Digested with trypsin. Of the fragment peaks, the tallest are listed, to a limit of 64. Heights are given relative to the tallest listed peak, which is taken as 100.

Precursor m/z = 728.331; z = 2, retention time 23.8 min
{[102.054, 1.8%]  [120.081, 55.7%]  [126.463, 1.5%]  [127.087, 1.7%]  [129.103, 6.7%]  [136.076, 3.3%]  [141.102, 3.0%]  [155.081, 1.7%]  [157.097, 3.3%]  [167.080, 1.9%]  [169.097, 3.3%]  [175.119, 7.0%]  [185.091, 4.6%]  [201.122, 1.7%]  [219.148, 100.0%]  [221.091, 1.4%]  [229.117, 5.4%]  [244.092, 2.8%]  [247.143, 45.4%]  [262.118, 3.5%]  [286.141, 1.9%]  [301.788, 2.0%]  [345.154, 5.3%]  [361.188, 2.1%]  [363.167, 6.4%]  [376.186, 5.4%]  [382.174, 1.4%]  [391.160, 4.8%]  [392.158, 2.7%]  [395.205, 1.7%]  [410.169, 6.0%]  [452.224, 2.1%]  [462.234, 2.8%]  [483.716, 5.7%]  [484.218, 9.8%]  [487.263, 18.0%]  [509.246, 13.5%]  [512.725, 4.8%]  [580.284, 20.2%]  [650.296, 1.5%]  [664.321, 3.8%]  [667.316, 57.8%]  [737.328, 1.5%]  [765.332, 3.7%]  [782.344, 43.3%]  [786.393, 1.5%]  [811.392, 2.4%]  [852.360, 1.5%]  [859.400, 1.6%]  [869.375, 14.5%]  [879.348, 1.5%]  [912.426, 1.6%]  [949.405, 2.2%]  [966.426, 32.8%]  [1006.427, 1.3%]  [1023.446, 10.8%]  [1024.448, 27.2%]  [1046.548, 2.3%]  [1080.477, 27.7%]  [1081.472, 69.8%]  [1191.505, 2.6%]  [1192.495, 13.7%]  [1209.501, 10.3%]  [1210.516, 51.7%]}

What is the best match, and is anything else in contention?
{"FVEGGPSN(deam)SAGGGYR": "firm"}

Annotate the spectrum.
175.119 is y1, 395.205 is y3, 452.224 is y4, 509.246 is y5, 580.284 is y6, 667.316 is y7, 782.344 is y8, 869.375 is y9, 966.426 is y10, 483.716 is y10++, 1023.446 is y11, 1080.477 is y12, 1209.501 is y13, 247.143 is b2, 376.186 is b3, 949.405 is y10-NH3, 1006.427 is y11-NH3, 1191.505 is y13-H2O, 1192.495 is y13-NH3, 219.148 is a2, 127.087 is internal GP-CO, 155.081 is internal GP, 157.097 is internal PS-CO, 167.080 is internal PS-H2O, 185.091 is internal PS, 201.122 is internal VE-CO, 221.091 is internal GY, 229.117 is internal VE, 244.092 is internal EGG, 286.141 is internal VEG, 102.054 is imm. E, 120.081 is imm. F, 136.076 is imm. Y